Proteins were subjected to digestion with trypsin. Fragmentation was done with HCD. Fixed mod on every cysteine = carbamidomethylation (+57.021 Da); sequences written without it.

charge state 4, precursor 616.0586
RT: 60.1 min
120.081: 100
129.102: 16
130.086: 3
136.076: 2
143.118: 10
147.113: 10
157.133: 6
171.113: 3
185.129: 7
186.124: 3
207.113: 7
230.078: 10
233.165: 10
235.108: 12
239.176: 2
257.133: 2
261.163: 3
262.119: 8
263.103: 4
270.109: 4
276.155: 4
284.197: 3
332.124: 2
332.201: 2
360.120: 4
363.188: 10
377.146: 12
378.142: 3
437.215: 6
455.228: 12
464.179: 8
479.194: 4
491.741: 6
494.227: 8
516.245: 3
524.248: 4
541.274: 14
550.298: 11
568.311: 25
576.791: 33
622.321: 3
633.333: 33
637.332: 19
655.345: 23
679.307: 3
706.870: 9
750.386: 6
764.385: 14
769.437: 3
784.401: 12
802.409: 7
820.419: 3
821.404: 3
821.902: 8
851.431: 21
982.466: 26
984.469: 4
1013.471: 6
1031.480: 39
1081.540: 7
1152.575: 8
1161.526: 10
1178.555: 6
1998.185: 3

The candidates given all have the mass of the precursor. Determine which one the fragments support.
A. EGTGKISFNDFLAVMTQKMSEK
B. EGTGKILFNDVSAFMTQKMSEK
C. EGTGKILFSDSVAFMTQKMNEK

Choice A (EGTGKISFNDFLAVMTQKMSEK).

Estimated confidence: firm
Peak labels: 147.11: y1 +K | 276.16: y2 +E | 363.19: y3 +S | 494.23: y4 +M | 622.32: y5 +K | 750.39: y6 +Q | 851.43: y7 +T | 982.47: y8 +M | 491.74: y8^2 | 1081.54: y9 +V | 541.27: y9^2 | 1152.58: y10 +A | 576.79: y10^2 | 633.33: y11^2 +L | 706.87: y12^2 +F | 764.39: y13^2 +D | 821.40: y14^2 +N | 820.42: b8 | 129.10: y1-18 | 130.09: y1-17 | 270.11: b3-18 | 455.23: b5-18 | 568.31: b6-18 | 655.35: b7-18 | 802.41: b8-18 | 1031.48: b10-18 | 516.25: b10-18^2 | 1178.56: b11-18 | 143.12: internal AV-28 | 157.13: internal LA-28 | 171.11: internal AV | 185.13: internal LA | 186.12: internal GK | 207.11: internal SF-28 | 230.08: internal ND | 235.11: internal SF | 262.12: internal FN | 263.10: internal DF | 284.20: internal LAV | 377.15: internal FND | 464.18: internal SFND | 120.08: immonium F